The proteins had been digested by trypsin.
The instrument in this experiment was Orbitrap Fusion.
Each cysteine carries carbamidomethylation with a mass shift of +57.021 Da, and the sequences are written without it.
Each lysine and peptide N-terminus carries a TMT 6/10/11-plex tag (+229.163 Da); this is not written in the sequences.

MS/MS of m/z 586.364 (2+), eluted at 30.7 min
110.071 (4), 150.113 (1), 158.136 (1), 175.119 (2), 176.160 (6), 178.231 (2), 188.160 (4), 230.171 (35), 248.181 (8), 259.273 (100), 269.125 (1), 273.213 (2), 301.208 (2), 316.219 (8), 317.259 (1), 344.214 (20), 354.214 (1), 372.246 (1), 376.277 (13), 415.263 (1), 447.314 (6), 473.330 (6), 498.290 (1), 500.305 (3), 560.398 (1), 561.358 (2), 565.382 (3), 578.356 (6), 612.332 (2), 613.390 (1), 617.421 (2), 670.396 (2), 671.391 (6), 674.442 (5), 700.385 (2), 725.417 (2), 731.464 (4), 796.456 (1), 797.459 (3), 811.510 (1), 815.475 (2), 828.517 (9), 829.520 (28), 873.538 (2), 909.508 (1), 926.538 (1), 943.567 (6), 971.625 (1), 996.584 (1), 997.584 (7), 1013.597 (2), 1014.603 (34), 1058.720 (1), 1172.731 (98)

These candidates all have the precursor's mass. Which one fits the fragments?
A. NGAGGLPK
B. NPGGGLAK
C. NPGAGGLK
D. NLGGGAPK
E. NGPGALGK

Option B.

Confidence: very high
Annotation:
* 230.17 = cleaved tag
* 316.22 = a1
* 344.21 = b1
* 376.28 = y1
* 447.31 = y2
* 498.29 = b3
* 560.40 = y3
* 612.33 = b5
* 617.42 = y4
* 674.44 = y5
* 725.42 = b6
* 731.46 = y6
* 796.46 = b7
* 828.52 = y7